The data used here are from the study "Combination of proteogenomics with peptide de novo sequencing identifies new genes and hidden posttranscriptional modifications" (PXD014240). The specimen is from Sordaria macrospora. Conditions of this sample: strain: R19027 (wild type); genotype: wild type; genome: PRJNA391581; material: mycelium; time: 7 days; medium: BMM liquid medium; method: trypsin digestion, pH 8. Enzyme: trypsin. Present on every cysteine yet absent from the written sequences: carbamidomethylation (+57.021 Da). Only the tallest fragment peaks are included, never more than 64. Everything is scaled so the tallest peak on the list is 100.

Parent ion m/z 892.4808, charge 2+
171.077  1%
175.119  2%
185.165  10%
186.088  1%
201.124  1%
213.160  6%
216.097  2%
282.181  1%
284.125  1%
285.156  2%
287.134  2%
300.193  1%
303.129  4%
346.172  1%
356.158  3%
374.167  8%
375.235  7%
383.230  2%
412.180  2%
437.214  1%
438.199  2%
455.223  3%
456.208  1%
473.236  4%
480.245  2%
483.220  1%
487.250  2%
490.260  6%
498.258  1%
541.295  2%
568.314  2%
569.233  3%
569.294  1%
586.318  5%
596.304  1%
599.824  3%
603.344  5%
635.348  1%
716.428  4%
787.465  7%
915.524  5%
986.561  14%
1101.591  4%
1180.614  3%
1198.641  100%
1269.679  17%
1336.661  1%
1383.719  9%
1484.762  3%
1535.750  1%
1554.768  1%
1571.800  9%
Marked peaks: 175.119: y1; 375.235: y3; 490.260: y4; 603.344: y5; 716.428: y6; 787.465: y7; 915.524: y8; 986.561: y9; 1101.591: y10; 1198.641: y11; 599.824: y11 2+; 1269.679: y12; 635.348: y12 2+; 1383.719: y13; 1484.762: y14; 1571.800: y15; 213.160: b2; 300.193: b3; 586.318: b6; 473.236: y4-NH3; 1554.768: y15-NH3; 282.181: b3-H2O; 383.230: b4-H2O; 498.258: b5-NH3; 568.314: b6-H2O; 569.294: b6-NH3; 185.165: a2; 186.088: int(NA); 201.124: int(IS); 216.097: int(TN); 284.125: int(APD); 287.134: int(TNA); 303.129: int(STN); 374.167: int(STNA); 412.180: int(PDAQ); 483.220: int(PDAQA); 596.304: int(PDAQAL)
Proposed peptide: VISTNAPDAQALIDTVR
Estimated confidence: 99%
Alternatives: none found
Molecular formula: C76H130N22O27
Precursor error: -0.3 ppm
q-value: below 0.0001
Protein: Uncharacterized protein (SMACR_04546, A0A8S8ZJ86)